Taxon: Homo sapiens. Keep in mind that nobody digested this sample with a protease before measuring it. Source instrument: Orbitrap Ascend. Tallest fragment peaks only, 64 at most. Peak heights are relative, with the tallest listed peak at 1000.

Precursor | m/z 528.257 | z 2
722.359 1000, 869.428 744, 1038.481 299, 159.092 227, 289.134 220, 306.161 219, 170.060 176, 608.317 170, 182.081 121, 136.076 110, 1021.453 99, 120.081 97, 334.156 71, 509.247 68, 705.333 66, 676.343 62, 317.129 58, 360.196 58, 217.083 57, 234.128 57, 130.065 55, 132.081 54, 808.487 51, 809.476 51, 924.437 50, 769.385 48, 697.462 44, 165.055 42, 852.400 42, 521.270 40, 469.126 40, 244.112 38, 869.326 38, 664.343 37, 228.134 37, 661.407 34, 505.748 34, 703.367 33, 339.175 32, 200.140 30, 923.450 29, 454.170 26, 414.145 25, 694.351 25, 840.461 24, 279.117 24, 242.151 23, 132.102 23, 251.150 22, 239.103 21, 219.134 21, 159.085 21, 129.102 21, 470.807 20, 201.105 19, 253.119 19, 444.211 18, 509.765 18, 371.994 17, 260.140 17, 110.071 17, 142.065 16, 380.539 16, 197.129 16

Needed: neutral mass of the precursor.
Computed: 1054.499 Da. Method: (m/z − 1.00728) × 2.

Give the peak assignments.
182.081 = y1 +Y, 239.103 = y2 +G, 509.247 = y4 +RN, 608.317 = y5 +V, 722.359 = y6 +N, 869.428 = y7 +F, 334.156 = b2 +WF, 703.367 = b5 +NVR, 705.333 = y6-NH3, 852.400 = y7-NH3, 306.161 = a2, 120.081 = imm(F), 136.076 = imm(Y), 159.092 = imm(W)

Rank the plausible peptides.
WFNVRNGY
Reliability: firm

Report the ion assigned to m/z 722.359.
The ion at m/z 722.359 is y6, corresponding to the last 6 residues (NVRNGY), charge 1+.